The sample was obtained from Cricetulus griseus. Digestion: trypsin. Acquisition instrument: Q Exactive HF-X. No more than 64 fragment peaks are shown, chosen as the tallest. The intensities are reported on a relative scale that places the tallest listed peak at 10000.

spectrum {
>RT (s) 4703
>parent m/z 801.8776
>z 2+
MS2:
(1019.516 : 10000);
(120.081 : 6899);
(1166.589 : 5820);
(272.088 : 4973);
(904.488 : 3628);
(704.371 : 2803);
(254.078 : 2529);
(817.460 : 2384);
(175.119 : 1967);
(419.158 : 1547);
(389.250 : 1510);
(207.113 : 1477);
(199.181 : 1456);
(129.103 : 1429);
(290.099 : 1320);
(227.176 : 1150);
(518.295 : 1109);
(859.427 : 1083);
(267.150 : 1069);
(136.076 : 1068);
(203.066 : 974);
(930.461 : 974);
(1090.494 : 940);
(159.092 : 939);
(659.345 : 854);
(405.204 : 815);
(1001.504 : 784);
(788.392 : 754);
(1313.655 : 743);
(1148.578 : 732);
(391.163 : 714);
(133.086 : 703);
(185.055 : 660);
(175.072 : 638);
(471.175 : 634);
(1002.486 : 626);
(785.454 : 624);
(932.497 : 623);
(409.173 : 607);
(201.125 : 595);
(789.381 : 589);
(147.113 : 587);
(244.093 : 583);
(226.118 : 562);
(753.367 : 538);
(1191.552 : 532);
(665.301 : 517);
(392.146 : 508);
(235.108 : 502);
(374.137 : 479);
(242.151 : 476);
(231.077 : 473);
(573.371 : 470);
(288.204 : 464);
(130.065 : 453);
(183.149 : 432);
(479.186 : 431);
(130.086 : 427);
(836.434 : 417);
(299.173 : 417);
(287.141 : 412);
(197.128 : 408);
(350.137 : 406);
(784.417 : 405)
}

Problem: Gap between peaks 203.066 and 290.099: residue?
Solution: A difference of 87.033 is observed; it matches serine (S), residue mass 87.032.

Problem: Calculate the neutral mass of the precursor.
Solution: That works out to 1601.741 Da: (m/z − 1.00728) × 2.

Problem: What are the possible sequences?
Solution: N[Deamidated]SSFFN[Deamidated]SIWETIR
Estimated probability: 98%

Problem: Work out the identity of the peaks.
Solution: y(8)+ at 1019.516; imm F at 120.081; y(9)+ at 1166.589; b(3)-H2O+ at 272.088; y(7)+ at 904.488; y(5)+ at 704.371; y(6)+ at 817.460; y(1)+ at 175.119; b(4)-H2O+ at 419.158; y(3)+ at 389.250; SF-CO internal at 207.113; b(3)+ at 290.099; y(4)+ at 518.295; b(2)+ at 203.066; imm W at 159.092; y(8)-H2O+ at 1001.504; y(10)+ at 1313.655; y(9)-H2O+ at 1148.578; b(2)-H2O+ at 185.055; a(2)+ at 175.072; y(8)-NH3+ at 1002.486; SI internal at 201.125; SF internal at 235.108; y(2)+ at 288.204; FN[Deamidated]S internal at 350.137

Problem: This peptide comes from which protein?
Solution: RIKEN cDNA 4930523C07 gene (Kiaa0040, G3GZM1), residues 4 to 16.

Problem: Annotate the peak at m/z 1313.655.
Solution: The annotation at m/z 1313.655 is y(10)+, which stands for the last 10 residues (FFNSIWETIR), charge 1+.

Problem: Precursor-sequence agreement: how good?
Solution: Theoretical m/z 801.8754; mass error +2.8 ppm.